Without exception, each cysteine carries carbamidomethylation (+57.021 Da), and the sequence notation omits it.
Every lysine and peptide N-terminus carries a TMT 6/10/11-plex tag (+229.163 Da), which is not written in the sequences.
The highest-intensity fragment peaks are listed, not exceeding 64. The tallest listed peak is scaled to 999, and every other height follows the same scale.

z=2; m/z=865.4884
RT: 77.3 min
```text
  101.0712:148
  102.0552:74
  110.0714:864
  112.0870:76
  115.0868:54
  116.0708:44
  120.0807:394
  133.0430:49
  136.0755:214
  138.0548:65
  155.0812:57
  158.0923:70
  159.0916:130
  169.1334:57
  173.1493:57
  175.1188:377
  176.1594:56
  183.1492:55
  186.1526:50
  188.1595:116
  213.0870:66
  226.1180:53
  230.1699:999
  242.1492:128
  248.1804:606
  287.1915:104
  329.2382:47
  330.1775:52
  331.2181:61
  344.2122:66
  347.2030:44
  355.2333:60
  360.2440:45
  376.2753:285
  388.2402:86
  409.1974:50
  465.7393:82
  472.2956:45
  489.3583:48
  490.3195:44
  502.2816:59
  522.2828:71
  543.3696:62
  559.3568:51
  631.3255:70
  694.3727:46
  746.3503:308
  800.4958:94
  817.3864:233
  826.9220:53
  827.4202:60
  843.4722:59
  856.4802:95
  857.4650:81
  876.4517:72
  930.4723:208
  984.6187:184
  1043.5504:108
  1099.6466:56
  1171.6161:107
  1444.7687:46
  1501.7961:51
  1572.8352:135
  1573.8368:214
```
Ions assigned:
y1 +R	175.1188
y3 +TA	347.2030
y5 +LV	559.3568
y7 +LQ	800.4958
y9 +AI	984.6187
y10 +D	1099.6466
b1 +G	287.1915
b2 +T	388.2402
b3 +N	502.2816
b4 +E	631.3255
b5 +D	746.3503
b6 +A	817.3864
b7 +I	930.4723
b8 +L	1043.5504
b9 +Q	1171.6161
y1-NH3	158.0923
y3-NH3	330.1775
a2	360.2440
precursor-H2O^2+	856.4802
internal ILQ	355.2333
imm(Q)	101.0712
imm(E)	102.0552
imm(R-NH3)	112.0870
cleaved tag	230.1699
ID: GTNEDAILQLVTAR (confidence 0.99)
Molecular formula: C71[13C]4H129N20[15N]O25 | Error: +2.9 ppm | Backbone bonds with an ion: 11 of 13 | Neutral mass: 1728.962 Da | Cleavage: one end was not made by the enzyme

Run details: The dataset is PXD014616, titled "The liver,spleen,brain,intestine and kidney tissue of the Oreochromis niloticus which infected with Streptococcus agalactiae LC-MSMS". Origin (species): Oreochromis niloticus niloticus. Sample details: fraction: 10. Protease used: trypsin. The mass spectrometer used was Q Exactive, with HCD as the fragmentation method.